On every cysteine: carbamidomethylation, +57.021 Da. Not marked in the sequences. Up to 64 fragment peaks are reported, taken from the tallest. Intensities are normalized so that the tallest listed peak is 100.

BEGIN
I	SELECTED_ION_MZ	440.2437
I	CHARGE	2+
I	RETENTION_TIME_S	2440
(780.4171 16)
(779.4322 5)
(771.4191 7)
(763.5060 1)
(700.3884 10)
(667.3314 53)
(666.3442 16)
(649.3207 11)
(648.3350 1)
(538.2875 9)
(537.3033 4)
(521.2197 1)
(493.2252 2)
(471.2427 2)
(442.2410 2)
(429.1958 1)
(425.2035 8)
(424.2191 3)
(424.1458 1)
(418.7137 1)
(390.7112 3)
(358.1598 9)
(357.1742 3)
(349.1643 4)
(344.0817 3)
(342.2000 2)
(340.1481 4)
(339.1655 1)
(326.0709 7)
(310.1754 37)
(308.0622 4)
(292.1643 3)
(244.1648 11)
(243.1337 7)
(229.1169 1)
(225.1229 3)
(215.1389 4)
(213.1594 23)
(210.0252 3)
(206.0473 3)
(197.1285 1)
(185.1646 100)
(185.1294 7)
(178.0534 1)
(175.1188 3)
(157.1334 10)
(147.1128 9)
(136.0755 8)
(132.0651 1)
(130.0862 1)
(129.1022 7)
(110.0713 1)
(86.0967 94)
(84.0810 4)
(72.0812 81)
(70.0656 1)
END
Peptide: VIELN(deam)YK [99%]
PTMs: deamidation on N5
Formula: C41H66N8O13
Theoretical neutral mass: 878.4749 Da
Protein match: Phycobilisome 32.1 kDa linker polypeptide, phycocyanin-associated, rod 1 (cpcC1, P73203)
Location: 95-101
Observed mass: 878.473 Da
Peak assignments: 72.08 Imm-V | 84.08 Imm-K-NH3 | 86.10 Imm-L/I | 129.10 y1-H2O | 130.09 y1-NH3 | 136.08 Imm-Y | 147.11 y1 | 185.16 a2 | 213.16 b2 | 215.14 internal IE-CO | 225.12 internal IE-H2O | 229.12 internal LN(deam) | 243.13 internal IE | 292.16 y2-H2O | 310.18 y2 | 340.15 internal ELN(deam)-H2O | 342.20 b3 | 358.16 internal ELN(deam) | 390.71 y6^2+ | 425.20 y3 | 471.24 internal IELN(deam) | 538.29 y4 | 649.32 y5-H2O | 667.33 y5 | 780.42 y6

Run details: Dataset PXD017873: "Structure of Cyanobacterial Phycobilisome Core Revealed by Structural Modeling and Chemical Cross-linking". Organism of origin: Synechocystis sp. PCC 6803 substr. GT-S. Phycobilisome core was cross-linked with BS3-H12/D12 (10-, 50- or 100-fold excess), quenched with Tris, desalted and acetone precipitated. It was reduced with TCEP, alkylated with iodoacetamide and digested with Lys-C and trypsin, then analysed by LC-MS/MS on a Q Exactive HF. Sample conditions: treatment: BS3 chemical cross-linking. Peptides were generated by digestion with trypsin. The data come from Q Exactive HF.